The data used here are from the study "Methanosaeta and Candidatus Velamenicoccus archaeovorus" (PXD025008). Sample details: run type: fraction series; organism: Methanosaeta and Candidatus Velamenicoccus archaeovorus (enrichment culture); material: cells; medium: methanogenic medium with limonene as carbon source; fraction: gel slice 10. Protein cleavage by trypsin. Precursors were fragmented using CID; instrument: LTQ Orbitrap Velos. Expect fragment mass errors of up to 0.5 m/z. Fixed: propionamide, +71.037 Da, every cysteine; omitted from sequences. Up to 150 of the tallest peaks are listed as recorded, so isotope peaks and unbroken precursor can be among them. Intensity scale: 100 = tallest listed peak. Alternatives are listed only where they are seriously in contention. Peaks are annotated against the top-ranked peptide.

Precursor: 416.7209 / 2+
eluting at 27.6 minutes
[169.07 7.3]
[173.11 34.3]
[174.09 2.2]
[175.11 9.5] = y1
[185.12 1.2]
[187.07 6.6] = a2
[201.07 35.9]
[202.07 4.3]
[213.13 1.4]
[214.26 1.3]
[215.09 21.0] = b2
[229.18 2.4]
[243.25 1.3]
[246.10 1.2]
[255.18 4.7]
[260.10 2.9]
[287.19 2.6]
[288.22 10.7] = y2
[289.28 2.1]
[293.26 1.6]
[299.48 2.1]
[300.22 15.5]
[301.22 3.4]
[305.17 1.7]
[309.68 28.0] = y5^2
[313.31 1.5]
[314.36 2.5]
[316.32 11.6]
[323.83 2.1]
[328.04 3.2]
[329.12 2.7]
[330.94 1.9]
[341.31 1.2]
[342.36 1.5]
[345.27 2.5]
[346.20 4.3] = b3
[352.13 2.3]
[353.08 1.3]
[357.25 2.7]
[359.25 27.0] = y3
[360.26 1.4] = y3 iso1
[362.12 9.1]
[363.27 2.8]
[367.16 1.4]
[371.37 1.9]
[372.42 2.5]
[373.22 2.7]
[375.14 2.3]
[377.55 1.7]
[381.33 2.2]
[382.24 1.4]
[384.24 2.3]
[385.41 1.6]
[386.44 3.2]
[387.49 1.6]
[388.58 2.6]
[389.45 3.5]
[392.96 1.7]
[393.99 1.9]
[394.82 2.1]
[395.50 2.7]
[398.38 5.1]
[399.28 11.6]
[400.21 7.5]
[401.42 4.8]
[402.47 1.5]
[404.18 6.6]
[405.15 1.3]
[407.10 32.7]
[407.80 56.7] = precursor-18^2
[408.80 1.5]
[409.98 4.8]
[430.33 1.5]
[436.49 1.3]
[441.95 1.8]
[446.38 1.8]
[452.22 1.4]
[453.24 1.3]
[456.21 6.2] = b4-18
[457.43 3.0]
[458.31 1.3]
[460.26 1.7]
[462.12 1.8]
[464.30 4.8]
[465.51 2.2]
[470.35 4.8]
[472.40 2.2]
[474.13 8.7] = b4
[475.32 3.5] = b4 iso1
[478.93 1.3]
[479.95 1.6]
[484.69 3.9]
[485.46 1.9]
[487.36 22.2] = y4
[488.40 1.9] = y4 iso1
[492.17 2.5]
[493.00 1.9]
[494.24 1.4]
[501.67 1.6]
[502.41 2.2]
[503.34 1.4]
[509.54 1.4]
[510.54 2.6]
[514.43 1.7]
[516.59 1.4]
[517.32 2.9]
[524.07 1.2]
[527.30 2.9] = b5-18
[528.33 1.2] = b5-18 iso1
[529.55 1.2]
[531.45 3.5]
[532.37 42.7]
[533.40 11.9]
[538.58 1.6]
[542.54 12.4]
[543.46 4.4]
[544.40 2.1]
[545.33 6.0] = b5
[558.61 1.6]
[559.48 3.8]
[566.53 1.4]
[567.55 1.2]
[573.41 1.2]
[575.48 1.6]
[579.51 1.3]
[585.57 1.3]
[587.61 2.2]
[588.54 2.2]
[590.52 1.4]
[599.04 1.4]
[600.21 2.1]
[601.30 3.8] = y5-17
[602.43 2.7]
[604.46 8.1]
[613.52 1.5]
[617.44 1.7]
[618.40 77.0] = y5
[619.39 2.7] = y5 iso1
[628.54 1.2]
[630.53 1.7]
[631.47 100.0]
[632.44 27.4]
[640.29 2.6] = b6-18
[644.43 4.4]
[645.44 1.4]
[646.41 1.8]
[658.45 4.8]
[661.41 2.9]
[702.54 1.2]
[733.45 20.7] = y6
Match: VDMQALR - confident, 99%
Mods: none; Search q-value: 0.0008; Stretches of unproven order: none